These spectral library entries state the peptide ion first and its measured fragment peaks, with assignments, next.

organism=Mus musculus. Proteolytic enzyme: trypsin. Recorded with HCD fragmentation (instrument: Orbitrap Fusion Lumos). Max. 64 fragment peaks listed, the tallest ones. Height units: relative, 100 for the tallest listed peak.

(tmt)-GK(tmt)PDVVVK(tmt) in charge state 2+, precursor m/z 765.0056
Mz 152.430 Int 3, Mz 158.136 Int 3, Mz 159.133 Int 4, Mz 176.159 Int 4, Mz 178.204 Int 15
Mz 188.160 Int 4, Mz 230.170 Int 76 "whole tag", Mz 287.192 Int 5 "b1", Mz 312.155 Int 3 "PDV internal", Mz 376.276 Int 43 "y1"
Mz 428.768 Int 8 "b4(2+)", Mz 429.270 Int 10, Mz 475.344 Int 23 "y2", Mz 478.303 Int 4 "b5(2+)", Mz 478.804 Int 4 "b5(2+) iso1"
Mz 514.341 Int 5, Mz 527.838 Int 5 "b6(2+)", Mz 528.338 Int 10, Mz 574.413 Int 9 "y3", Mz 577.872 Int 5
Mz 616.455 Int 33 "a2", Mz 622.414 Int 7, Mz 644.450 Int 47 "b2", Mz 673.481 Int 30 "y4", Mz 677.932 Int 5
Mz 679.435 Int 4, Mz 686.444 Int 9, Mz 688.447 Int 7, Mz 699.404 Int 5, Mz 702.412 Int 5
Mz 756.502 Int 9, Mz 856.529 Int 50 "b4", Mz 857.532 Int 61, Mz 885.560 Int 38 "y6", Mz 886.564 Int 63
Mz 897.541 Int 5, Mz 900.549 Int 4, Mz 928.604 Int 4, Mz 955.598 Int 14 "b5", Mz 956.601 Int 21
Mz 996.610 Int 6, Mz 999.620 Int 7, Mz 1026.671 Int 4 "a6", Mz 1027.675 Int 10, Mz 1054.666 Int 17 "b6"
Mz 1055.669 Int 39, Mz 1126.744 Int 7, Mz 1153.734 Int 9 "b7", Mz 1154.737 Int 30, Mz 1171.752 Int 5
Mz 1172.747 Int 11, Mz 1213.756 Int 6, Mz 1215.750 Int 6, Mz 1221.769 Int 4, Mz 1243.821 Int 4
Mz 1299.842 Int 4, Mz 1300.843 Int 26, Mz 1353.864 Int 3, Mz 1354.858 Int 10, Mz 1357.867 Int 9
Mz 1370.877 Int 9, Mz 1371.879 Int 100, Mz 1374.889 Int 78, Mz 1375.886 Int 96
Confidence in the match: confident, 99%

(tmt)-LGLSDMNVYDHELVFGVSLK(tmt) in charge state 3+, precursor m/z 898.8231
Mz 120.081 Int 17 "imm F", Mz 136.076 Int 15 "imm Y", Mz 178.201 Int 33, Mz 199.108 Int 11, Mz 225.098 Int 11 "DH-CO internal"
Mz 227.103 Int 29, Mz 230.170 Int 73 "whole tag", Mz 253.093 Int 12 "DH internal", Mz 267.109 Int 13 "HE internal", Mz 340.187 Int 19
Mz 343.254 Int 11 "b1", Mz 354.224 Int 24, Mz 376.276 Int 89 "y1", Mz 382.136 Int 14 "DHE internal", Mz 400.276 Int 22 "b2"
Mz 453.274 Int 16, Mz 459.313 Int 12, Mz 467.272 Int 52, Mz 471.313 Int 37, Mz 489.360 Int 44 "y2"
Mz 509.816 Int 10, Mz 513.360 Int 15 "b3", Mz 523.814 Int 19, Mz 524.315 Int 20, Mz 542.386 Int 11
Mz 570.382 Int 86, Mz 576.392 Int 53 "y3", Mz 590.408 Int 14, Mz 597.348 Int 14, Mz 600.393 Int 12 "b4"
Mz 631.859 Int 22, Mz 641.366 Int 9, Mz 675.460 Int 17 "y4", Mz 679.445 Int 20, Mz 687.460 Int 92
Mz 707.440 Int 86, Mz 715.419 Int 67 "b5", Mz 723.866 Int 17, Mz 724.367 Int 19, Mz 732.482 Int 60 "y5"
Mz 737.864 Int 30 "b11(2+)", Mz 738.365 Int 38 "b11(2+) iso1", Mz 754.919 Int 14, Mz 788.387 Int 13, Mz 788.508 Int 30
Mz 788.889 Int 17, Mz 793.879 Int 10 "b12-NH3(2+)", Mz 802.386 Int 66 "b12(2+)", Mz 846.459 Int 31 "b6", Mz 858.928 Int 14 "b13(2+)"
Mz 859.429 Int 23 "b13(2+) iso1", Mz 879.550 Int 76 "y6", Mz 901.593 Int 11, Mz 932.507 Int 9 "a7", Mz 960.502 Int 97 "b7"
Mz 978.618 Int 41 "y7", Mz 1031.577 Int 11 "a8", Mz 1059.570 Int 46 "b8", Mz 1071.697 Int 16, Mz 1091.703 Int 24 "y8"
Mz 1220.745 Int 12 "y9", Mz 1222.636 Int 19 "b9", Mz 1301.751 Int 9, Mz 1337.661 Int 100 "b10"
Confidence in the match: confident, 99%

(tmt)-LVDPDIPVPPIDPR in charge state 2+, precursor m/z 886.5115
Mz 140.082 Int 1, Mz 158.092 Int 1 "y1-NH3", Mz 175.119 Int 13 "y1", Mz 178.201 Int 4, Mz 212.139 Int 1
Mz 213.087 Int 2 "DP internal", Mz 230.170 Int 13 "whole tag", Mz 254.161 Int 3 "y2-H2O", Mz 255.145 Int 5 "y2-NH3", Mz 272.163 Int 1
Mz 272.172 Int 100 "y2", Mz 315.260 Int 6 "a1", Mz 326.171 Int 3 "PDI internal", Mz 328.114 Int 1 "DPD internal", Mz 343.255 Int 12 "b1"
Mz 376.276 Int 2, Mz 414.328 Int 2 "a2", Mz 423.224 Int 14 "PDIP internal", Mz 442.323 Int 8 "b2", Mz 485.365 Int 2
Mz 556.348 Int 1, Mz 557.350 Int 44 "b3", Mz 634.357 Int 1, Mz 677.362 Int 3 "y6-NH3", Mz 694.389 Int 3 "y6"
Mz 697.445 Int 2, Mz 728.906 Int 2, Mz 729.407 Int 2, Mz 732.430 Int 1, Mz 769.430 Int 34 "b5"
Mz 854.519 Int 3 "a6", Mz 882.514 Int 12 "b6", Mz 890.510 Int 4 "y8", Mz 979.566 Int 6 "b7", Mz 1003.594 Int 8 "y9"
Mz 1050.640 Int 3 "a8", Mz 1078.635 Int 9 "b8", Mz 1215.673 Int 8 "y11", Mz 1500.851 Int 2 "b12"
Confidence in the match: confident, 99%

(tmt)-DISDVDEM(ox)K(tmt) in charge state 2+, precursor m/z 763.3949
Mz 120.081 Int 2, Mz 136.075 Int 3, Mz 173.128 Int 3, Mz 175.119 Int 6, Mz 176.159 Int 2
Mz 178.201 Int 15, Mz 188.159 Int 2, Mz 201.123 Int 2, Mz 230.170 Int 22 "whole tag", Mz 273.212 Int 7
Mz 301.207 Int 2, Mz 301.243 Int 3, Mz 330.166 Int 2, Mz 345.197 Int 16 "b1", Mz 358.230 Int 2
Mz 376.276 Int 15 "y1", Mz 401.271 Int 2, Mz 430.286 Int 4 "a2", Mz 458.281 Int 6 "b2", Mz 459.312 Int 8 "y2-CH4SO"
Mz 488.303 Int 2, Mz 516.298 Int 5, Mz 523.344 Int 2, Mz 545.313 Int 3 "b3", Mz 570.347 Int 2
Mz 588.355 Int 12 "y3-CH4SO", Mz 594.380 Int 2, Mz 652.353 Int 2 "y3", Mz 660.339 Int 23 "b4", Mz 688.377 Int 2
Mz 699.348 Int 3, Mz 703.383 Int 5 "y4-CH4SO", Mz 722.390 Int 5, Mz 731.395 Int 100 "precursor-CH4SO(2+)", Mz 754.386 Int 2 "precursor-H2O(2+)"
Mz 755.883 Int 6, Mz 759.408 Int 5 "b5", Mz 802.450 Int 11 "y5-CH4SO", Mz 874.435 Int 18 "b6", Mz 880.379 Int 2
Mz 913.480 Int 3, Mz 917.479 Int 5 "y6-CH4SO", Mz 975.483 Int 6 "a7", Mz 1003.477 Int 10 "b7", Mz 1004.508 Int 8 "y7-CH4SO"
Mz 1009.530 Int 3, Mz 1010.534 Int 6, Mz 1038.475 Int 3, Mz 1060.490 Int 2, Mz 1086.515 Int 3 "b8-CH4SO"
Mz 1097.567 Int 3, Mz 1103.535 Int 2, Mz 1104.525 Int 2, Mz 1117.593 Int 7 "y8-CH4SO", Mz 1147.527 Int 3
Mz 1225.623 Int 4, Mz 1232.617 Int 5, Mz 1286.633 Int 3, Mz 1289.647 Int 3, Mz 1303.657 Int 4
Mz 1304.653 Int 15, Mz 1307.663 Int 16, Mz 1368.680 Int 4, Mz 1370.707 Int 7
Confidence in the match: confident, 99%

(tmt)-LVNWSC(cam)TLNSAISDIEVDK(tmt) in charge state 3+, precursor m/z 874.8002
Mz 120.081 Int 10, Mz 159.092 Int 11 "imm W", Mz 178.199 Int 28, Mz 178.205 Int 37, Mz 183.149 Int 7
Mz 187.144 Int 6, Mz 201.123 Int 9 "IS internal", Mz 202.082 Int 13 "NS internal", Mz 230.170 Int 46 "whole tag", Mz 315.259 Int 6 "a1"
Mz 316.150 Int 8 "ISD internal", Mz 343.254 Int 13 "b1", Mz 371.727 Int 12, Mz 376.276 Int 100 "y1", Mz 415.242 Int 14
Mz 440.747 Int 7, Mz 442.323 Int 21 "b2", Mz 489.360 Int 13, Mz 491.272 Int 19, Mz 491.303 Int 51 "y2"
Mz 500.277 Int 17, Mz 536.307 Int 7, Mz 556.366 Int 55 "b3", Mz 590.371 Int 52 "y3", Mz 626.418 Int 9
Mz 682.408 Int 6, Mz 693.856 Int 17, Mz 700.419 Int 12, Mz 701.403 Int 11 "y4-H2O", Mz 702.861 Int 15
Mz 714.450 Int 14 "a4", Mz 719.414 Int 68 "y4", Mz 725.488 Int 6, Mz 742.445 Int 46 "b4", Mz 748.387 Int 19
Mz 811.467 Int 11 "b5-H2O", Mz 829.477 Int 51 "b5", Mz 832.498 Int 36 "y5", Mz 898.498 Int 19, Mz 947.524 Int 32 "y6"
Mz 952.452 Int 7, Mz 961.512 Int 12 "a6", Mz 971.496 Int 6 "b6-H2O", Mz 989.507 Int 41 "b6", Mz 999.542 Int 6
Mz 1016.544 Int 6 "y7-H2O", Mz 1034.556 Int 80 "y7", Mz 1046.532 Int 8, Mz 1062.560 Int 11 "a7", Mz 1072.544 Int 36 "b7-H2O"
Mz 1090.556 Int 72 "b7", Mz 1147.640 Int 29 "y8", Mz 1175.642 Int 7 "a8", Mz 1185.629 Int 11 "b8-H2O", Mz 1203.638 Int 33 "b8"
Mz 1218.677 Int 10 "y9", Mz 1305.706 Int 6 "y10", Mz 1317.682 Int 15 "b9", Mz 1386.702 Int 6 "b10-H2O", Mz 1404.714 Int 10 "b10"
Mz 1419.752 Int 6 "y11", Mz 1457.736 Int 6 "b11-H2O", Mz 1458.729 Int 9 "b11-NH3", Mz 1475.747 Int 11 "b11"
Confidence in the match: confident, 99%